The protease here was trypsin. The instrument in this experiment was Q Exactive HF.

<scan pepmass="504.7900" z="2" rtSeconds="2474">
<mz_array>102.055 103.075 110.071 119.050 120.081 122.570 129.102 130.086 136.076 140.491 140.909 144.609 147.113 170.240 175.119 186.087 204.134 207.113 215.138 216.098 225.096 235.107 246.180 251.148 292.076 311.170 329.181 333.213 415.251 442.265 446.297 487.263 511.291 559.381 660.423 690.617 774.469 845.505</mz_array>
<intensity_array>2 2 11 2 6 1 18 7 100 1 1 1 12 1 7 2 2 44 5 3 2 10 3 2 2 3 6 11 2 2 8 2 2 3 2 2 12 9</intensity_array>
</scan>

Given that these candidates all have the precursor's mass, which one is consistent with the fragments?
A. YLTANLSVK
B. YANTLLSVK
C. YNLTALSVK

Answer: B (YANTLLSVK). How many b and y ions does each candidate match? 5 for A, 9 for B and 5 for C.

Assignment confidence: 99%
Assignments: 147.11 [y1+], 246.18 [y2+], 333.21 [y3+], 446.30 [y4+], 559.38 [y5+], 660.42 [y6+], 774.47 [y7+], 845.51 [y8+], 235.11 [b2+], 129.10 [y1-H2O+], 130.09 [y1-NH3+], 215.14 [y4-NH3++], 207.11 [a2+], 186.09 [int(AN)], 216.10 [int(NT)], 311.17 [int(NTL-H2O)], 329.18 [int(NTL)], 415.25 [int(TLLS)], 442.27 [int(NTLL)], 136.08 [Imm-Y]